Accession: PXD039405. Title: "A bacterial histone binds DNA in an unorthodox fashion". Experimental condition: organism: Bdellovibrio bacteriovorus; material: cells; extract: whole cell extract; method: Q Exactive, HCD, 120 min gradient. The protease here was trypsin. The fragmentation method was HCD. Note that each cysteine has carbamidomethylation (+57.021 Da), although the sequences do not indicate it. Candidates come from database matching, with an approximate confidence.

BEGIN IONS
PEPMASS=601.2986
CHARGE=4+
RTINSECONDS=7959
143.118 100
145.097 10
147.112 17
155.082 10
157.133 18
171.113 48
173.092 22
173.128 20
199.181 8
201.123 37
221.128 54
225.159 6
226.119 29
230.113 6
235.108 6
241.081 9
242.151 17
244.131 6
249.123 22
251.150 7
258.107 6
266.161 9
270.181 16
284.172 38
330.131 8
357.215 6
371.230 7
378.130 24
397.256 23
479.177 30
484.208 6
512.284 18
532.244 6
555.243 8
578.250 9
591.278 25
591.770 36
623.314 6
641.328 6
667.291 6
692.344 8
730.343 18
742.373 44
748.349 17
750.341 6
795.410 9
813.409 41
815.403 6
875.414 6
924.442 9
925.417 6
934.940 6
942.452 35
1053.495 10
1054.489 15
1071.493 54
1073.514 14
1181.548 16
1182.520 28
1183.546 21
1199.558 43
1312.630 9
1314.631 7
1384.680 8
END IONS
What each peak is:
147.112 y1 +K
284.172 y2 +H
397.256 y3 +I
512.284 y4 +D
641.328 y5 +E
742.373 y6 +T
813.409 y7 +A
942.452 y8 +E
1071.493 y9 +E
1199.558 y10 +Q
1312.630 y11 +I
692.344 y12²⁺ +A
171.113 b2 +GI
270.181 b3 +V
371.230 b4 +T
748.349 b7 +FDD
266.161 y2-H2O
623.314 y5-H2O
795.410 y7-H2O
924.442 y8-H2O
925.417 y8-NH3
1053.495 y9-H2O
1181.548 y10-H2O
1182.520 y10-NH3
591.278 y10-H2O²⁺
591.770 y10-NH3²⁺
730.343 b7-H2O
143.118 a2
145.097 AT-CO internal
155.082 AT-H2O internal
173.092 AT internal
173.128 VT-CO internal
201.123 VT internal
221.128 TF-CO internal
226.119 ATA-H2O internal
230.113 QE-CO internal
242.151 IQ internal
244.131 ATA internal
249.123 TF internal
251.150 IH internal
258.107 QE internal
330.131 DDV internal
357.215 ATAI internal
378.130 FDD internal
479.177 TFDD internal
Interpretation: GIVTFDDVATAIQEEATEDIHK (0.99)
Mods: none | Formula: C104H164N26O39 | Precursor mass error: +0.2 ppm | Cleavages seen: 16 of 21 | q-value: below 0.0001